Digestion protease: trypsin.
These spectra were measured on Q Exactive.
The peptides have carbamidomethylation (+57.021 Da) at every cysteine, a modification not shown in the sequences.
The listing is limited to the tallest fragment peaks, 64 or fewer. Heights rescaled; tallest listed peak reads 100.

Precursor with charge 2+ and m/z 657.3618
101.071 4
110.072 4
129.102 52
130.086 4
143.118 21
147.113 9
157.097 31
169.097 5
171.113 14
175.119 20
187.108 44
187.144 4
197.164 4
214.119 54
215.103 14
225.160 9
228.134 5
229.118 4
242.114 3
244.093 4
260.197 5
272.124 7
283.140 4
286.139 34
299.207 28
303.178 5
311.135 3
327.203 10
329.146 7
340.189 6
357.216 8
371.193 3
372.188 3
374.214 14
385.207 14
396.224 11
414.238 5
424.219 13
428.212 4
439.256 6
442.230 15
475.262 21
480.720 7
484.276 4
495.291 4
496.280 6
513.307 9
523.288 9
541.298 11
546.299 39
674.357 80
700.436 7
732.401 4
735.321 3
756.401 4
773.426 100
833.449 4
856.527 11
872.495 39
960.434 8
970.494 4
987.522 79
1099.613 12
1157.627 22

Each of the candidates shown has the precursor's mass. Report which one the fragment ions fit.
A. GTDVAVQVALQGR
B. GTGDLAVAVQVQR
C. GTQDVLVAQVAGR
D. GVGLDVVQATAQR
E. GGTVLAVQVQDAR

Option D, GVGLDVVQATAQR. Count of matched b and y ions: 1 for A, 2 for B, 2 for C, 15 for D and 1 for E.

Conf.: 99%
Interpreted peaks: 175.12 = y1, 303.18 = y2, 374.21 = y3, 475.26 = y4, 546.30 = y5, 674.36 = y6, 773.43 = y7, 872.50 = y8, 987.52 = y9, 1157.63 = y11, 157.10 = b2, 214.12 = b3, 327.20 = b4, 442.23 = b5, 541.30 = b6, 756.40 = y7-NH3, 970.49 = y9-NH3, 424.22 = b5-H2O, 523.29 = b6-H2O, 129.10 = a2, 299.21 = a4, 143.12 = int(GL-CO), 171.11 = int(GL), 187.11 = int(DV-CO), 215.10 = int(DV), 228.13 = int(VQ), 229.12 = int(LD), 286.14 = int(GLD), 372.19 = int(QATA), 385.21 = int(VGLD), 101.07 = immonium Q